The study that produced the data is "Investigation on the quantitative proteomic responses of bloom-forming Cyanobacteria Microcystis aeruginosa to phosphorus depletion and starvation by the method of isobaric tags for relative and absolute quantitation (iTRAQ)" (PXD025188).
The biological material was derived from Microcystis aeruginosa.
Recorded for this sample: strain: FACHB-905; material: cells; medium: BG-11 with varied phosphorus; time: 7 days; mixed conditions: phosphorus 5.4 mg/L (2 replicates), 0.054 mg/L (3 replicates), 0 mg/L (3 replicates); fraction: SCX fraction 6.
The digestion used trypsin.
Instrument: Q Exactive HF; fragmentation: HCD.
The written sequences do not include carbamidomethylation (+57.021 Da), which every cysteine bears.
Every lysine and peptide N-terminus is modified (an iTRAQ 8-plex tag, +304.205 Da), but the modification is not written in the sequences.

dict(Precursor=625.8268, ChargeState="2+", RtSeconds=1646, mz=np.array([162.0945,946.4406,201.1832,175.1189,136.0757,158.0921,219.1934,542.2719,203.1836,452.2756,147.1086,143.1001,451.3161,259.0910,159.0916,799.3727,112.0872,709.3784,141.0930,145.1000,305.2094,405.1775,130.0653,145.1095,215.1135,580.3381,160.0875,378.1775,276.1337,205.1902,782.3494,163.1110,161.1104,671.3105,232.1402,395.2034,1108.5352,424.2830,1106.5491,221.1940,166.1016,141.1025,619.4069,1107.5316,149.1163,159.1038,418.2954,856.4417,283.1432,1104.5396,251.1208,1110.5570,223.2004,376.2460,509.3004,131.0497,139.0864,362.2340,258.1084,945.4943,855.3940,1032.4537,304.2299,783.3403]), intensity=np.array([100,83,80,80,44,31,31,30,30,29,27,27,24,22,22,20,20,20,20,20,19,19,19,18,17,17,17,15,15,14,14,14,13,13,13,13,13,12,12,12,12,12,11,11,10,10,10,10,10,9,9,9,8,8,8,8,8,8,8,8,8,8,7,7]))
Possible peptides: {"FQEFYGR": 0.99}
Error: -0.6 ppm | Explained intensity: 34% | Bond coverage: 6 of 6 | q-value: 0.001 | Organism: Microcystis aeruginosa | Observed mass: 1249.639 Da
Annotation: 112.0872 (Imm-R-NH3); 136.0757 (Imm-Y); 158.0921 (y1-NH3); 175.1189 (y1); 215.1135 (y2-NH3); 232.1402 (y2); 305.2094 (intact tag); 378.1775 (y3-NH3); 395.2034 (y3); 405.1775 (int(QEF)); 424.2830 (a1); 452.2756 (b1); 542.2719 (y4); 580.3381 (b2); 671.3105 (y5); 709.3784 (b3); 782.3494 (y6-NH3); 799.3727 (y6); 856.4417 (b4)